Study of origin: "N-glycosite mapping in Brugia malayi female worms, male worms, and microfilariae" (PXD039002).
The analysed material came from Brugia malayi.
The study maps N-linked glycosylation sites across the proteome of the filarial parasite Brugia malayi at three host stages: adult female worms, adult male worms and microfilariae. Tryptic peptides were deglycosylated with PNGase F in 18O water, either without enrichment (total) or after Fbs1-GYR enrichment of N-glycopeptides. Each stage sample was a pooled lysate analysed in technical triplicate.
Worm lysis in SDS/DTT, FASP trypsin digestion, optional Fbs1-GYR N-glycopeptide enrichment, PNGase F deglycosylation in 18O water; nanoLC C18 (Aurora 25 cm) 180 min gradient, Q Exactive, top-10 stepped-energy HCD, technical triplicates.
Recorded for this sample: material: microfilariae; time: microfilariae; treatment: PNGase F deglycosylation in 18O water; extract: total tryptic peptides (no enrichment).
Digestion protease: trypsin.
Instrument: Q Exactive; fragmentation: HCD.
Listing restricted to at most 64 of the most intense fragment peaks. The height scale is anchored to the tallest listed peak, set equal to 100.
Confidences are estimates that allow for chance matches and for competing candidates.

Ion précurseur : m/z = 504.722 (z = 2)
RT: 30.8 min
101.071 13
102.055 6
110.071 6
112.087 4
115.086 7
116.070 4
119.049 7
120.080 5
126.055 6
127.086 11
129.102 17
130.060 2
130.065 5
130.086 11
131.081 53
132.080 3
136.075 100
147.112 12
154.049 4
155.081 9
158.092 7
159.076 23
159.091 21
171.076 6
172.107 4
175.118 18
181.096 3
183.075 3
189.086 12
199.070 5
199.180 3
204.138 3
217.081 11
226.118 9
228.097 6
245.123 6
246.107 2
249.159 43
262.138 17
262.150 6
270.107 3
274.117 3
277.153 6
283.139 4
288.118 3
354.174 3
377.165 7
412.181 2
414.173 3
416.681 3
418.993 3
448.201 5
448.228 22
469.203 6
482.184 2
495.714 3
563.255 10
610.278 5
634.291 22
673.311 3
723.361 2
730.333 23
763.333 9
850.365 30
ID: SASEADWSR
Match confidence: 0.99
Next best: none
Chemical formula: C41H61N13O17
Calculated mass: 1007.4308 Da
Bonds covered: 7 of 8
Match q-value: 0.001
Observed mass: 1007.429 Da
Residues whose order the peaks leave open: S1-A2
Explained peaks:
102.055 imm. E
112.087 imm. R-NH3
131.081 a2+
158.092 y1-NH3+
159.076 b2+
159.091 imm. W
175.118 y1+
228.097 b3-H2O+
245.123 y2-NH3+
246.107 b3+
262.150 y2+
270.107 ASE-H2O internal
288.118 ASE internal
416.681 y7-H2O++
448.228 y3+
495.714 p-H2O++
563.255 y4+
634.291 y5+
763.333 y6+
850.365 y7+